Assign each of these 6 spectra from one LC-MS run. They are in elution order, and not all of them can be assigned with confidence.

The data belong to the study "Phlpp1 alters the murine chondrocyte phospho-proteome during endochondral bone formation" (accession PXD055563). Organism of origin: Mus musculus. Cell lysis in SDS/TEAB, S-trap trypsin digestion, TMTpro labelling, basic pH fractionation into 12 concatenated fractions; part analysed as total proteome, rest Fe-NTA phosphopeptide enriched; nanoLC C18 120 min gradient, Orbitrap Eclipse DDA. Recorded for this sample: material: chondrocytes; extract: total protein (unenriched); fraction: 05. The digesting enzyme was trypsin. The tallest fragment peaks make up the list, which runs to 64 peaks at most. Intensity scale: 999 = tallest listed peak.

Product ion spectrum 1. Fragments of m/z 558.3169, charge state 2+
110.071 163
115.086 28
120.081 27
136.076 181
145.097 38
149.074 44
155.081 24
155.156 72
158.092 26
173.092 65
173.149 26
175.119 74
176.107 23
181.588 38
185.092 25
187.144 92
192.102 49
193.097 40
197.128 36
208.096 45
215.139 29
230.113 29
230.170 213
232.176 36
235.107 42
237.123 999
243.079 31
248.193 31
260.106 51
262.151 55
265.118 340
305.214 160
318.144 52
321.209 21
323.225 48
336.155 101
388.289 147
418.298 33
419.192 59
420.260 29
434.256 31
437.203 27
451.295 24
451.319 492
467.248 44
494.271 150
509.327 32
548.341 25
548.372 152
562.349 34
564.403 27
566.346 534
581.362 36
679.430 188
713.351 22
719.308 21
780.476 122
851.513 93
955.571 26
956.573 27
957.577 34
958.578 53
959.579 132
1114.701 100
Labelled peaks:
y_1	451.319
y_2	566.346
y_3	679.430
y_4	780.476
y_5	851.513
b_2	265.118
b_3	336.155
b_4	437.203
y_2-H2O	548.341
b_3-H2O	318.144
b_4-H2O	419.192
a_2	237.123
int(AT-CO)	145.097
int(AT-H2O)	155.081
int(AT)	173.092
int(TI-CO)	187.144
int(TI-H2O)	197.128
int(TI)	215.139
int(YA)	235.107
immonium Y	136.076
cleaved tag	305.214
What it could be: {"TYATIDK[+304.2071]": "98%"}
PTMs: a TMTpro tag on K7
Elemental formula: C44[13C]7H83N9[15N]2O16
Bonds covered: 5 of 6
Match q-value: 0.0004

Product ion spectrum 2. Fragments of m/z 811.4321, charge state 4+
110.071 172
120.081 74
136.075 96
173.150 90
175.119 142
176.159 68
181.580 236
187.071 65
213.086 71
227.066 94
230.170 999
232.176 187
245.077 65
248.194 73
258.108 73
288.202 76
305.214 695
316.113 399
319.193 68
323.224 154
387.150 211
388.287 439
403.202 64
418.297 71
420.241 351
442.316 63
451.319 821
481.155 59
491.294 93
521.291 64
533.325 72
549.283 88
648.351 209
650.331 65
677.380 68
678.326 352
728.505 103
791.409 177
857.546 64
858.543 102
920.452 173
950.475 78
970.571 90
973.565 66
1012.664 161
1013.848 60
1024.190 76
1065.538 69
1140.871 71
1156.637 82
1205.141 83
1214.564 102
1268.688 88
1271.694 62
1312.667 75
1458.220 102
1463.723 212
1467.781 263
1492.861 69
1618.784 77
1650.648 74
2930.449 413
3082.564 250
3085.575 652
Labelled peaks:
y_1	451.319
y_2++	442.316
y_3	1012.664
b_1	420.241
b_2	549.283
b_3	678.326
b_4	791.409
b_5	920.452
b_7	1467.781
a_2	521.291
a_3	650.331
int(EK[+304.2071]D)	677.380
cleaved tag	305.214
What it could be: {"[+304.2071]-DEELEK[+304.2071]DTMDNWDEK[+304.2071]K[+304.2071] selected as M+1": "99%"}
PTMs: a TMTpro tag on the N-terminus, a TMTpro tag on K6, a TMTpro tag on K15 and a TMTpro tag on K16
Elemental formula: C116[13C]28H229N25[15N]8O47S
Bonds covered: 9 of 15
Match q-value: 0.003

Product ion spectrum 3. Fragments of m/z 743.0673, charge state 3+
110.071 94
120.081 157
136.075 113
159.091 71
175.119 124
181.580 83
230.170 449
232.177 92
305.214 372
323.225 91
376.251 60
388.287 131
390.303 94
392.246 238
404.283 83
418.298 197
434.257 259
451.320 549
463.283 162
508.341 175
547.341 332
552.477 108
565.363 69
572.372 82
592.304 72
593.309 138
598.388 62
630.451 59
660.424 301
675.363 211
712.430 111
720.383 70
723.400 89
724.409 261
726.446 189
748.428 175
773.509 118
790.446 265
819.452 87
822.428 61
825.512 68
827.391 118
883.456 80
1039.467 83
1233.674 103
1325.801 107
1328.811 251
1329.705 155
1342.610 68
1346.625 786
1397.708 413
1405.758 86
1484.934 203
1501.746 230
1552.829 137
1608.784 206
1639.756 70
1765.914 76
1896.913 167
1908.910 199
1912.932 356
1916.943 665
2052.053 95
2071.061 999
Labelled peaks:
y_1	451.320
y_2	598.388
y_4	726.446
y_9	1233.674
y_11	1405.758
y_12	1552.829
b_1	392.246
b_2	463.283
b_4	675.363
b_5	822.428
b_12	1501.746
immonium F	120.081
cleaved tag	305.214
What it could be: {"[+304.2071]-SAPDFTATAVVDGAFK[+304.2071], carrying a sodium ion in place of a proton (+21.982 Da) at an undetermined site": "90%"}

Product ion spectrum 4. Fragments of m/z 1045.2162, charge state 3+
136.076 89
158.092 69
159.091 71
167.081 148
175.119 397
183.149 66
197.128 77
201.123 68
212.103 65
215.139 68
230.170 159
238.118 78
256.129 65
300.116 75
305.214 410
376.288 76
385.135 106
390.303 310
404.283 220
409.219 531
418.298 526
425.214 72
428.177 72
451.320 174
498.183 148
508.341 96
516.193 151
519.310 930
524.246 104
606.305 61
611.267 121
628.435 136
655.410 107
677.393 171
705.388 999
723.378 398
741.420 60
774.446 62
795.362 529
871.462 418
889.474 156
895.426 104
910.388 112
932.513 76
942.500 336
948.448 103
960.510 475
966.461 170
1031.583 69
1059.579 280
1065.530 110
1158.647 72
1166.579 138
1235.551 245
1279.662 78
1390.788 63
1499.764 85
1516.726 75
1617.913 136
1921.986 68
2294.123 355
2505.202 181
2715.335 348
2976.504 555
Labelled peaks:
y_1	175.119
y_3	409.219
y_4	524.246
y_7	795.362
y_8	910.388
y_11	1235.551
y_14	1516.726
b_1	418.298
b_3	628.435
b_10	1390.788
b_12	1617.913
y_1-NH3	158.092
b_7-H2O	1059.579
b_8-H2O	1158.647
a_1	390.303
immonium Y	136.076
cleaved tag	305.214
What it could be: {"[+304.2071]-LPIPDSQVLTINPALPVEDAAEDYAR, carrying a sodium ion in place of a proton (+21.982 Da) at an undetermined site": "40%"}

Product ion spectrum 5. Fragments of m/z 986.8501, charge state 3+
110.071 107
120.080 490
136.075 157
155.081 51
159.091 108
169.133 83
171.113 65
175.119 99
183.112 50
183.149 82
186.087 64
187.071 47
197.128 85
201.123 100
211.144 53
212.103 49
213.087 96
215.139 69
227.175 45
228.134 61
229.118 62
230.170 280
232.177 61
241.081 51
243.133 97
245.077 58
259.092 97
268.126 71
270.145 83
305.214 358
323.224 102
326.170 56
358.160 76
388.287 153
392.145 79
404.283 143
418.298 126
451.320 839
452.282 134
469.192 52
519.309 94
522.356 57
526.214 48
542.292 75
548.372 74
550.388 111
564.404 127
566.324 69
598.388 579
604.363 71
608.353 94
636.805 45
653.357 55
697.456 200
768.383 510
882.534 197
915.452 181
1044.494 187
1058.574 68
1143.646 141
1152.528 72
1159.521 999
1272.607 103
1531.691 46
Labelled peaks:
y_1	451.320
y_2	598.388
y_3	697.456
y_5	882.534
y_8	1143.646
b_1	452.282
b_2	566.324
b_3	653.357
b_4	768.383
b_5	915.452
b_6	1044.494
b_7	1159.521
b_8	1272.607
int(IG)	171.113
int(GQ)	186.087
int(DI-CO)	201.123
int(IE-CO)	215.139
int(QV)	228.134
int(DI)	229.118
int(EE-H2O)	241.081
int(IE)	243.133
int(ED)	245.077
int(EE)	259.092
int(EDI)	358.160
int(DFE)	392.145
immonium F	120.080
cleaved tag	305.214
What it could be: {"[+304.2071]-FNSDFEDIEEIGLGGFGQVFK[+304.2071] selected as M+2": "99%"}
PTMs: a TMTpro tag on the N-terminus and a TMTpro tag on K21
Elemental formula: C124[13C]14H204N26[15N]4O41
Bonds covered: 13 of 20
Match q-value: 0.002

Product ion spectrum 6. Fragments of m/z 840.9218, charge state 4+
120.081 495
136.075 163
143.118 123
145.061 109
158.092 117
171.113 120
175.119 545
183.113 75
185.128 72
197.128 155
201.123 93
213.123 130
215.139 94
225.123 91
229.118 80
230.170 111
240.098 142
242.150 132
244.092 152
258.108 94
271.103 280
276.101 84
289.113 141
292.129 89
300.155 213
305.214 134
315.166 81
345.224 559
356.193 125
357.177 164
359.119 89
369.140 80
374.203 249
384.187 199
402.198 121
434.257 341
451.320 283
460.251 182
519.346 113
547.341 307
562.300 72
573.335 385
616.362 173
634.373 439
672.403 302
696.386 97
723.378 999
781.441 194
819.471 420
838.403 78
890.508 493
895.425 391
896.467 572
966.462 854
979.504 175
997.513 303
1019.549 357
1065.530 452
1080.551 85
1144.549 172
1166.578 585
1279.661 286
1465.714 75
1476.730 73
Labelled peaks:
y_1	175.119
y_3	345.224
y_4	460.251
y_5	573.335
y_6	672.403
y_7	819.471
y_8	890.508
y_9	1019.549
y_14	1476.730
b_1	434.257
b_2	547.341
b_3	634.373
b_4	781.441
b_5	896.467
b_6	997.513
b_7	1144.549
y_1-NH3	158.092
b_3-H2O	616.362
b_6-H2O	979.504
b_7-CH4SO	1080.551
b_10-CH4SO	1465.714
a_2	519.346
int(IG-CO)	143.118
int(IG)	171.113
int(IS-H2O)	183.113
int(IS)	201.123
int(VE)	229.118
int(QE-H2O)	240.098
int(LQ)	242.150
int(GAD)	244.092
int(QE)	258.108
int(M[+15.9949]Q)	276.101
int(VEA)	300.155
int(IGAD)	357.177
int(GADD)	359.119
immonium F	120.081
cleaved tag	305.214
What it could be: {"[+304.2071]-EISFDTM[+15.9949]QQELQIGADDVEAFVIDAVR selected as M+1": "99%"}
PTMs: a TMTpro tag on the N-terminus and oxidation on M7
Elemental formula: C140[13C]7H232N34[15N]2O51S
Bonds covered: 16 of 26
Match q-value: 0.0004